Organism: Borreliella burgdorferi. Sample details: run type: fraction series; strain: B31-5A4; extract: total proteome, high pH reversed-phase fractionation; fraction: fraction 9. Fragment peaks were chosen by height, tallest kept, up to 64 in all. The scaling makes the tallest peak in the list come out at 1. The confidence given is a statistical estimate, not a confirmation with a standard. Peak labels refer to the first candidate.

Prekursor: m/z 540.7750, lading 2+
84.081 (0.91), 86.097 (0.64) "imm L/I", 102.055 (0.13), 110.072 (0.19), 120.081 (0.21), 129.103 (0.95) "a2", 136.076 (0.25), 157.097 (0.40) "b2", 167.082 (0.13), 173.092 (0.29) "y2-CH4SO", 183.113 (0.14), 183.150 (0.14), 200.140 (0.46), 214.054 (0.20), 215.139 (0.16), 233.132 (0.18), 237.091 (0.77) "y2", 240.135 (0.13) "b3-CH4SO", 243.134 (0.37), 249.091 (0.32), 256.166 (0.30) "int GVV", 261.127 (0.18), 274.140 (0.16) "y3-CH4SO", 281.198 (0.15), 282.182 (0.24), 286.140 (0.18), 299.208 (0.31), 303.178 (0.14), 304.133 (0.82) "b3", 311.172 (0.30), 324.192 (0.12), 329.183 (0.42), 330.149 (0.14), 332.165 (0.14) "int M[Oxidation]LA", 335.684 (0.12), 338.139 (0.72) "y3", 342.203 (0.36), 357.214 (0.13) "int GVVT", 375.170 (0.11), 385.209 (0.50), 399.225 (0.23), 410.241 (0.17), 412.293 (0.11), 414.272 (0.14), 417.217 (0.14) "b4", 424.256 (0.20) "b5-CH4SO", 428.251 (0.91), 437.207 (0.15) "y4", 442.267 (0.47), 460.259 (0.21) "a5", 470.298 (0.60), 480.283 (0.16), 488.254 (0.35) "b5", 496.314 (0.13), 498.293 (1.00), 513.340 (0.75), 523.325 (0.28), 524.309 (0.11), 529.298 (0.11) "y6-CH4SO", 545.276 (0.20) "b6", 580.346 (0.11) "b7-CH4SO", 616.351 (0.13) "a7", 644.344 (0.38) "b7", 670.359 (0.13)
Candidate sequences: {"GVM[Oxidation]LAGVVTM[Oxidation]A": "99%"}
Modified residues: oxidation on M3 and oxidation on M10
Molecular formula: C45H81N11O15S2
Calculated monoisotopic mass: 1079.5355 Da
Precursor error: -0.1 ppm
Intensity explained: 38%
Bonds covered: 8 of 10
Precursor neutral mass: 1079.535 Da